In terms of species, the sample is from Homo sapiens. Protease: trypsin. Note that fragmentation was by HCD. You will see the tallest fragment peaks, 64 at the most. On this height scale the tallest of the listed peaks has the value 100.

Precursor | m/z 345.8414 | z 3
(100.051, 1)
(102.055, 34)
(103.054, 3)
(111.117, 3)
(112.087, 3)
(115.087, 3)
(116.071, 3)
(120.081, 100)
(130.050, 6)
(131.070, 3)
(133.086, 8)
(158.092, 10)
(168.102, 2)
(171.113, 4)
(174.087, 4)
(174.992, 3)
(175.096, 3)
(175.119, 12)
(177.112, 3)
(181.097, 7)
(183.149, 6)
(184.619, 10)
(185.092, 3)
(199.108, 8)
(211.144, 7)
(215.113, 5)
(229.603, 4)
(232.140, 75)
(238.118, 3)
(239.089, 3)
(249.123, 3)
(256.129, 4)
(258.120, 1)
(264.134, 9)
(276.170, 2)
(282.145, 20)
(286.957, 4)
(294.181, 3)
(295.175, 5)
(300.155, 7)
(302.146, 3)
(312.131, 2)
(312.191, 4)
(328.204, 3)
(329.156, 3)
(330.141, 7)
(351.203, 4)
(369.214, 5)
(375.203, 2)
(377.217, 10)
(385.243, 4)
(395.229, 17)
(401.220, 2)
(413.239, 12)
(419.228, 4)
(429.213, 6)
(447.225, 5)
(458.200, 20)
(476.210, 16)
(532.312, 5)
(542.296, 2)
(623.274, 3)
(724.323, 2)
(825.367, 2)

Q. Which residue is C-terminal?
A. Residue: arginine (R).

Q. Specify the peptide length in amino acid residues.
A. Its length is 9 residues.

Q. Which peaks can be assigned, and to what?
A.
  120.081 imm F
  232.140 y2
  102.055 imm E
  282.145 internal PTT-18
  458.200 y4-18
  395.229 b4-18
  476.210 y4
  175.119 y1
  413.239 b4
  158.092 y1-17
  199.108 internal PT
  300.155 internal PTT
  330.141 y3-17
  181.097 internal PT-18
  211.144 b2
  183.149 a2
  447.225 internal PTTF
  215.113 y2-17
  312.191 b3
  174.087 y3^2
  171.113 internal PT-28
  229.603 y4-18^2
  385.243 a4
  249.123 internal TF
  294.181 b3-18
  329.156 y3-18
  623.274 y5
  112.087 imm R-17
  724.323 y6
  825.367 y7
  542.296 b5-18

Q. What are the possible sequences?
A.
  IPTTFEN[Deamidated]GR: 99%